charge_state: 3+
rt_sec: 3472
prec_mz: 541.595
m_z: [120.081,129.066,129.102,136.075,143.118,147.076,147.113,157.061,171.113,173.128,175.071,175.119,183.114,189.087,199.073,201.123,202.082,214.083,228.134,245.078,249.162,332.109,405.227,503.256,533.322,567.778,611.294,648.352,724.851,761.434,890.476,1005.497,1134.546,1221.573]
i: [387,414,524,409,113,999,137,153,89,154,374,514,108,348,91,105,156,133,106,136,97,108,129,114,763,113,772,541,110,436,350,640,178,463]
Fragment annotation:
175.119: y1
405.227: y3
533.322: y4
648.352: y5
761.434: y6
890.476: y7
1005.497: y8
503.256: y8++
1134.546: y9
567.778: y9++
1221.573: y10
611.294: y10++
724.851: y13++
175.071: b2
157.061: b2-H2O
214.083: b3-H2O
147.076: a2
143.118: GL-CO internal
171.113: GL internal
173.128: LS-CO internal
183.114: LS-H2O internal
201.123: LS internal
202.082: SGG internal
228.134: GGL internal
245.078: ED internal
332.109: SED internal
Best hit: SSGGLSEDEIDKMVR (very strong)
Mods: none
Elemental formula: C65H111N19O27S
Monoisotopic mass: 1621.7618 Da
Cleavages seen: 10 of 14
Protein: Heat shock 70 kDa protein, mitochondrial (LOC101267273, A0A3Q7ERM5)
Position in protein: 552-566
Protein's organism: Solanum lycopersicum
Precursor neutral mass: 1621.763 Da
Residues the ladder does not order: G3-L5, M13-V14

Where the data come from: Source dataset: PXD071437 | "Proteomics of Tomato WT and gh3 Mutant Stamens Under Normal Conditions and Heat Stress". Origin (species): Solanum lycopersicum. The sample: strain: Micro-Tom; material: stamens from 10 mm floral buds. Enzymatic digestion was performed using trypsin. The experiment used Q Exactive as its mass spectrometer.